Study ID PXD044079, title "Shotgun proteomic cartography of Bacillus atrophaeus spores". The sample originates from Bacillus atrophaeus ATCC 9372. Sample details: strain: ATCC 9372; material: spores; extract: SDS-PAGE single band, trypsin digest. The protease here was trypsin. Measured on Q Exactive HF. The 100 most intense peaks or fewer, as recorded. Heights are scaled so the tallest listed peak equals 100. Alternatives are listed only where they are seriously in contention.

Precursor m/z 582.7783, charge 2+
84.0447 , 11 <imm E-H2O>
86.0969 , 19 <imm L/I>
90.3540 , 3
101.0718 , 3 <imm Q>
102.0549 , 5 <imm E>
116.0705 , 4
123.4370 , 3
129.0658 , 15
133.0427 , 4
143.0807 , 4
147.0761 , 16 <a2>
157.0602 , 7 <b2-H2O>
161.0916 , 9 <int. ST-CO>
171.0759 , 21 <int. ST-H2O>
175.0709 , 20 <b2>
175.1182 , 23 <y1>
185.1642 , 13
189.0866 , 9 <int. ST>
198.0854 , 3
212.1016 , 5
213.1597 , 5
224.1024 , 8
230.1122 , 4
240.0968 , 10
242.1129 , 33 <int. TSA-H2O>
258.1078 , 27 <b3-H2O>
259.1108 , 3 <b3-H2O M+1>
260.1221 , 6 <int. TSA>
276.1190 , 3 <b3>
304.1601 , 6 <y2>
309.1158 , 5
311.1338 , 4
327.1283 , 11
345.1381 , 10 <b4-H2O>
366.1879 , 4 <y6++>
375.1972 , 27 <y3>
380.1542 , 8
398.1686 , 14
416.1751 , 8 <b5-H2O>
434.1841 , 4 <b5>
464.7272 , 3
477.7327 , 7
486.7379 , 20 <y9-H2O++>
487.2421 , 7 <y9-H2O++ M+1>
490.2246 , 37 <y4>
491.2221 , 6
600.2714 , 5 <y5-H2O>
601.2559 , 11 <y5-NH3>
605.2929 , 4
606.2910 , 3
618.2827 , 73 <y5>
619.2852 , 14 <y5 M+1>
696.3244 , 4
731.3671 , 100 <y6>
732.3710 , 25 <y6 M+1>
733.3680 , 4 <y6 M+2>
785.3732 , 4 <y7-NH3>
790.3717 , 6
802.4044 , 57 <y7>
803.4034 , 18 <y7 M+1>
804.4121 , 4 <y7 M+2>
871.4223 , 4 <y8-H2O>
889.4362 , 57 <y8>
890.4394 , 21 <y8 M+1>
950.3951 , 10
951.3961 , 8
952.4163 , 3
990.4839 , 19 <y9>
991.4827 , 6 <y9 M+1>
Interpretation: SSTSALQDAER (0.99)
PTMs: none
Molecular formula: C45H77N15O21
Precursor error: +0.2 ppm
Backbone bonds with an ion: 9 of 10
Neutral mass: 1163.542 Da